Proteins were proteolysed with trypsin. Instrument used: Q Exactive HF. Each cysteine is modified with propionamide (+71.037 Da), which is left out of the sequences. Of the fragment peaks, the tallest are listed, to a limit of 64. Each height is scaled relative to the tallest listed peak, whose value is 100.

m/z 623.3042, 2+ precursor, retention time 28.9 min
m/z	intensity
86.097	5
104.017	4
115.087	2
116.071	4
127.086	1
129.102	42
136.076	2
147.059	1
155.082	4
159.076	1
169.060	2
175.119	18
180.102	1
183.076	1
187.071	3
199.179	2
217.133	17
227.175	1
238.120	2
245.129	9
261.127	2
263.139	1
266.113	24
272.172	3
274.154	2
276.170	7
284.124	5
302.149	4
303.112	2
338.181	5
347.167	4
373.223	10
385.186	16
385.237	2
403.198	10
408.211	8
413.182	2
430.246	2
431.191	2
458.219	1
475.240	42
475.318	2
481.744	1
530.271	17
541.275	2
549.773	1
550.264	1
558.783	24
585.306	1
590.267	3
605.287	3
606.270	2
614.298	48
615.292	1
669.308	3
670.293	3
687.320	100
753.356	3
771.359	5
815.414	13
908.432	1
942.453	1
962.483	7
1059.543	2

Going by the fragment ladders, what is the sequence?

Precursor record: m/z 623.3042 | charge 2+ | neutral mass 1244.594 Da.

The y-ion series, read from the C-terminus, with a start of 19.018 (water plus a proton):
y1 175.119: +156.101 = R
y2 338.181: +163.062 = Y
y3 475.240: +137.059 = H
y4 590.267: +115.027 = D
y5 687.320: +97.053 = P
y6 815.414: +128.094 = K
y7 962.483: +147.069 = F
y8 1059.543: +97.060 = P
Step from the final y ion to the whole peptide (MH+): 186.06 = a gap that could be A + D, or E + G

b series, reading in from the N-terminus, initial value a proton (1.007):
b(n) 187.071: +186.064 = a gap that could be W, or A + D, or E + G
b(n) 284.124: +97.053 = P
b(n) 431.191: +147.067 = F
b(n) 771.359: +340.168 = a gap of unknown composition
b(n) 908.432: +137.073 = H
Difference between MH+ less water and the last b ion: 319.16 = a gap that could be R + Y

Together the steps give {186.064}PFKPDHYR, with each open stretch written as its mass.

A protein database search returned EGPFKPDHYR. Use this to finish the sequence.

- EG: calculated 186.064, observed 186.064
The peptide's calculated mass is 1244.594 Da.

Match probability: 99%
Matched peaks: 175.119 -> y1+; 338.181 -> y2+; 475.240 -> y3+; 590.267 -> y4+; 687.320 -> y5+; 815.414 -> y6+; 408.211 -> y6++; 962.483 -> y7+; 481.744 -> y7++; 1059.543 -> y8+; 530.271 -> y8++; 558.783 -> y9++; 187.071 -> b2+; 284.124 -> b3+; 431.191 -> b4+; 771.359 -> b7+; 908.432 -> b8+; 669.308 -> y5-H2O+; 670.293 -> y5-NH3+; 549.773 -> y9-H2O++; 550.264 -> y9-NH3++; 169.060 -> b2-H2O+; 266.113 -> b3-H2O+; 413.182 -> b4-H2O+; 541.275 -> b5-H2O+; 753.356 -> b7-H2O+; 159.076 -> a2+; 403.198 -> a4+; 614.298 -> precursor-H2O++; 127.086 -> internal-GP-CO; 155.082 -> internal-GP; 217.133 -> internal-PF-CO; 245.129 -> internal-PF; 276.170 -> internal-FK; 302.149 -> internal-GPF; 373.223 -> internal-PFK; 430.246 -> internal-GPFK; 585.306 -> internal-PFKPD; 136.076 -> Y immonium